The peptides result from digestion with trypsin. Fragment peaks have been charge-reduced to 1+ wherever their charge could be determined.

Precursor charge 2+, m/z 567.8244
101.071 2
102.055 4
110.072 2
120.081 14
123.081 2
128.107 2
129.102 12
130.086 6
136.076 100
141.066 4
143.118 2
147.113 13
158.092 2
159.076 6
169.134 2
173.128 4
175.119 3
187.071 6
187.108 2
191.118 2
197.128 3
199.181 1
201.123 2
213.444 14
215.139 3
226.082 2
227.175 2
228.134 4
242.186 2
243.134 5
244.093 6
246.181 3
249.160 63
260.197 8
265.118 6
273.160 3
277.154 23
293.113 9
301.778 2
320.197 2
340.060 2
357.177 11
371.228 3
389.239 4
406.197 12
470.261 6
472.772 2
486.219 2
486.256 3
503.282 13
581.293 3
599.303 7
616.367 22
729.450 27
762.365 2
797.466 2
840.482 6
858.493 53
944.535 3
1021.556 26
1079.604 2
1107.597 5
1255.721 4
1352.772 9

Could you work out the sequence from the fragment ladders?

Precursor neutral mass is 1133.634 Da (m/z 567.8244, charge state 2+).

y ladder, read from the C-terminal end, beginning with water plus a proton (19.018):
y1 147.113: +128.095 = K
y2 260.197: +113.084 = L/I
y3 389.239: +129.042 = E
y4 503.282: +114.043 = N
y5 616.367: +113.085 = L/I
y6 729.450: +113.083 = L/I
y7 858.493: +129.043 = E
y8 1021.556: +163.063 = Y
Going from the last y ion to the whole peptide (MH+): 113.09 = L/I

b ions: N-terminus first, starting mass one proton (1.007):
b2 277.154: +276.147 = tentatively L/I + Y, order unknown
b3 406.197: +129.043 = E

Matched peptide: IYEILNELK. Calculated mass: 1133.633 Da. Caveat: nothing in these steps tells L from I.

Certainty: 99%
Annotation: 102.055 = E immonium, 129.102 = y1-H2O, 130.086 = y1-NH3, 136.076 = Y immonium, 147.113 = y1, 199.181 = IL-CO internal, 215.139 = EI-CO internal, 226.082 = NE-H2O internal, 227.175 = IL internal, 228.134 = LN internal, 242.186 = y2-H2O, 243.134 = EI internal, 244.093 = NE internal, 249.160 = a2, 260.197 = y2, 265.118 = YE-CO internal, 277.154 = b2, 293.113 = YE internal, 357.177 = LNE internal, 371.228 = y3-H2O, 389.239 = y3, 406.197 = b3, 470.261 = EILN internal, 486.256 = y4-NH3, 503.282 = y4, 616.367 = y5, 729.450 = y6, 840.482 = y7-H2O, 858.493 = y7, 1021.556 = y8